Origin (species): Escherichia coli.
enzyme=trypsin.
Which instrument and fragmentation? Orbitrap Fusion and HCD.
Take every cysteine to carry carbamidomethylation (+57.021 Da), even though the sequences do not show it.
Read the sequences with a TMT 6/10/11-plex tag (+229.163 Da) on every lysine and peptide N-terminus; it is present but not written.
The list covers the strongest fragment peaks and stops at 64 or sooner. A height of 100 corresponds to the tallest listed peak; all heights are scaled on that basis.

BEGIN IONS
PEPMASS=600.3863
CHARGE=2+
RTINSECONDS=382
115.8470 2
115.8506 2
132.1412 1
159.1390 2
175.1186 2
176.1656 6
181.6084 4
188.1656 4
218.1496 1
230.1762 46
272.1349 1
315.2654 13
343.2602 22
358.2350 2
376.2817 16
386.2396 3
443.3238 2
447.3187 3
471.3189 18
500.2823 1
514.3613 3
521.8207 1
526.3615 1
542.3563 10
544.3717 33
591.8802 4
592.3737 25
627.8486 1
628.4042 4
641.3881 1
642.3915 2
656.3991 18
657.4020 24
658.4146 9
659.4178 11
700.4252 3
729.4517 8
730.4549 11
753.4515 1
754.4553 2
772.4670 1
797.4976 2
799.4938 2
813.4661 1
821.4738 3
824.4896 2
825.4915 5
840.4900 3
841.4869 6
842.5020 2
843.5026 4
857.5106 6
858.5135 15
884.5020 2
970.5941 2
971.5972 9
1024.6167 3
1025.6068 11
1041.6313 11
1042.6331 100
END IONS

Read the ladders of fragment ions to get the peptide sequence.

The precursor ion (m/z 600.3863, charge 2+) has a neutral mass of 1198.758 Da.

y series (read from the C-terminus; start 19.018, water plus a proton):
y1 376.2817: +357.2639 = K(+229.16)
y2 447.3187: +71.0370 = A
y3 544.3717: +97.0530 = P
y4 658.4146: +114.0429 = N
y5 729.4517: +71.0371 = A
y6 857.5106: +128.0589 = Q
Subtract the last y ion from the whole peptide (MH+): 342.25 = L/I with the terminal +229.16

b-ion series, N-terminus onward, starting at 1.007 (a proton):
b1 343.2602: +342.2529 = L/I with the terminal +229.16
b2 471.3189: +128.0587 = Q
b3 542.3563: +71.0374 = A
b4 656.3991: +114.0428 = N
b5 753.4515: +97.0524 = P
b6 824.4896: +71.0381 = A
Last b ion to MH+ minus water: 357.27 = K(+229.16)

Assigned peptide LQANPAK, theoretical mass 1198.744 Da. Telling L from I takes more than these masses.

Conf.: near certain, 99%
What each peak is: 376.2817 = y1; 447.3187 = y2; 544.3717 = y3; 658.4146 = y4; 729.4517 = y5; 857.5106 = y6; 343.2602 = b1; 471.3189 = b2; 542.3563 = b3; 656.3991 = b4; 753.4515 = b5; 824.4896 = b6; 526.3615 = y3-18; 641.3881 = y4-17; 840.4900 = y6-17; 315.2654 = a1; 443.3238 = a2; 514.3613 = a3; 628.4042 = a4; 591.8802 = precursor-17(2+)